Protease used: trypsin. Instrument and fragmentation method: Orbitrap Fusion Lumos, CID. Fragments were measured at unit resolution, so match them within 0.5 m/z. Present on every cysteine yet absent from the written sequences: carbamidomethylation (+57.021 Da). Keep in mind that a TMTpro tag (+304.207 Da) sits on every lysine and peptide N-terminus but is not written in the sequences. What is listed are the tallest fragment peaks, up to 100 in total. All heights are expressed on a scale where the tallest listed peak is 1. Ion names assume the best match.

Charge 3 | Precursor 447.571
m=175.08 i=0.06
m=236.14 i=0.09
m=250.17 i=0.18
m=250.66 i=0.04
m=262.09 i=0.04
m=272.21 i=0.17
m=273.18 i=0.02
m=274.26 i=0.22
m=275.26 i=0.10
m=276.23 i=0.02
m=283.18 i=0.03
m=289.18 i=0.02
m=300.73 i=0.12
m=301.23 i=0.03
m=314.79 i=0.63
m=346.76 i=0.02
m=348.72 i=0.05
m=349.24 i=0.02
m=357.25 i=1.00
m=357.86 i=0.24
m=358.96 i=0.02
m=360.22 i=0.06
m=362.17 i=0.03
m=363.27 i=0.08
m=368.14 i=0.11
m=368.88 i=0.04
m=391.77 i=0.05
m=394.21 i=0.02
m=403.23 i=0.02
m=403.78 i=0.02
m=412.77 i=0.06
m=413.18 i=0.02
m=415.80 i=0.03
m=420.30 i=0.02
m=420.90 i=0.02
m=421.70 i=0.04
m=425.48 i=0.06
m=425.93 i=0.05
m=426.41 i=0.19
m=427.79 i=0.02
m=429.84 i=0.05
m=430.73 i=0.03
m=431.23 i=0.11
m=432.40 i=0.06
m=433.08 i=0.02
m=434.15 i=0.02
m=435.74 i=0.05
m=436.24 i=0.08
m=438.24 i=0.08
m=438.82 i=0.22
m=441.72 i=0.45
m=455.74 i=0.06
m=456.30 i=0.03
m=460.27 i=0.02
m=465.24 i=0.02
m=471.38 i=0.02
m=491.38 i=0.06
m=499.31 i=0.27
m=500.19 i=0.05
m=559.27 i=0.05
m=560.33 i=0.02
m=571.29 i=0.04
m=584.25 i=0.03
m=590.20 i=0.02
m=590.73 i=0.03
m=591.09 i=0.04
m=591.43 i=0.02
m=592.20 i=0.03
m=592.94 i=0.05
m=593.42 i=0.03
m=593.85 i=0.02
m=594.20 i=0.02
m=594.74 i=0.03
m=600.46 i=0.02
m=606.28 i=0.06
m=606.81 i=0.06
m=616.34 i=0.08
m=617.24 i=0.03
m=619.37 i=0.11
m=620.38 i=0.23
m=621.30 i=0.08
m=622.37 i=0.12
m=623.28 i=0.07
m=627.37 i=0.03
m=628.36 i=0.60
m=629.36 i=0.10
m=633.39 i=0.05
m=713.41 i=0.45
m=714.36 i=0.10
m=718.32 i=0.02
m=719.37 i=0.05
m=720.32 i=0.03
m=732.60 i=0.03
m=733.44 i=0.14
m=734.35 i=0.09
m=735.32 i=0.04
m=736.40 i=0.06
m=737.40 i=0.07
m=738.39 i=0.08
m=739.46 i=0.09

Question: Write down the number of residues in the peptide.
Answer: 10 amino acid residues.

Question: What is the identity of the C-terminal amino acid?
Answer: Residue: arginine (R).

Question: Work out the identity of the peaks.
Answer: y1 175.08, y2 289.18, y3 360.22, y4 431.23, y5 559.27, y6 616.34, y7 713.41, y7^2 357.25, b1 362.17, b2 499.31, b2^2 250.17, b3 628.36, b3^2 314.79, precursor-H2O^3 441.72, b2 isotope 500.19, y5 isotope 560.33, y6 isotope 617.24, b3 isotope 629.36, y7 isotope 714.36

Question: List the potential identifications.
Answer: GHEPGQAANR (firm)

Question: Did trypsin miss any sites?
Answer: None were missed.

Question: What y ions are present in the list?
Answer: y1, y2, y3, y4, y5, y6 and y7.

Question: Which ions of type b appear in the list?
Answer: b1, b2 and b3.

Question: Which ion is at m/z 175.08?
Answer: The annotation at m/z 175.08 is y1, which stands for the last residue (R), charge 1+.